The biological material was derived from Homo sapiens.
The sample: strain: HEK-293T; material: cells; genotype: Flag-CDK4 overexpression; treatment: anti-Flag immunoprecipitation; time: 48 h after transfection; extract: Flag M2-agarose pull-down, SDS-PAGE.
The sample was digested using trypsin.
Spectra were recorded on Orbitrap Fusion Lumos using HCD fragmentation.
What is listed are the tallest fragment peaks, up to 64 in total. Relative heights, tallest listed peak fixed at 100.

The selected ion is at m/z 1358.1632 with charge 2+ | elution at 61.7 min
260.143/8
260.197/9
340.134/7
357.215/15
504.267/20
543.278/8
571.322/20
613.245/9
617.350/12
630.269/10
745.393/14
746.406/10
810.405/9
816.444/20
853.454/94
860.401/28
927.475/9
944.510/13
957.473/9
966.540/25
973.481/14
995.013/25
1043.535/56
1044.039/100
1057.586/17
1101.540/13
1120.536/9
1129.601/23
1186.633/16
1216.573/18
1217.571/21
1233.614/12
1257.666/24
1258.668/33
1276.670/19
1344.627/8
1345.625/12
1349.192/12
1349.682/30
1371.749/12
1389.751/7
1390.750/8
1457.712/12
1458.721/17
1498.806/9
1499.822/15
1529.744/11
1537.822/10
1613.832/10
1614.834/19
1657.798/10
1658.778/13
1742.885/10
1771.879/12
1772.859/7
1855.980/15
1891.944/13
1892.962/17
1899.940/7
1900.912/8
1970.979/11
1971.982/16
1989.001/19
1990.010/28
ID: C[+71.0371]LGNGNPPPEEFLFYLPGQPEGIR (35%)
Matched peaks:
* 260.14 = a_2
* 571.32 = y_5
* 613.25 = b_6-17
* 630.27 = b_6
* 853.45 = y_8
* 966.54 = y_9
* 995.01 = y_17^2
* 1043.54 = y_18^2
* 1044.04 = y_18^2+i
* 1129.60 = y_10
* 1258.67 = y_11-18
* 1276.67 = y_11
* 1371.75 = y_12-18
* 1389.75 = y_12
* 1390.75 = y_12+i
* 1891.94 = y_16
* 1892.96 = y_16+i
* 1970.98 = y_17-18
* 1971.98 = y_17-17
* 1989.00 = y_17
* 1990.01 = y_17+i